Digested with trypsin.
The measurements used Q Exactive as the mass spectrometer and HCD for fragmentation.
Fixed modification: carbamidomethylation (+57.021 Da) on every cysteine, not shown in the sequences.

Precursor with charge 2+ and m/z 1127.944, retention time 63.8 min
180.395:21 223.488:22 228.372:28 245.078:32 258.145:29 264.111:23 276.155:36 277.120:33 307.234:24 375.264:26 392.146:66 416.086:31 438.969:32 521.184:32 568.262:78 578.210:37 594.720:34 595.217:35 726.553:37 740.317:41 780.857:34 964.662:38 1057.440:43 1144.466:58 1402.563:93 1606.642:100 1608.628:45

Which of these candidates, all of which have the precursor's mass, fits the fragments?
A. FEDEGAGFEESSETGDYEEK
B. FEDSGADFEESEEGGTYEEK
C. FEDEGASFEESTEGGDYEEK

A, i.e. FEDEGAGFEESSETGDYEEK.

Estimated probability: 99%
What each peak is: [(245.078, "internal ED"), (258.145, "y2-H2O"), (276.155, "y2"), (277.120, "b2"), (392.146, "b3"), (521.184, "b4"), (568.262, "y4"), (578.210, "b5"), (740.317, "y6"), (1057.440, "y9"), (1144.466, "y10"), (1402.563, "y12"), (1606.642, "y14")]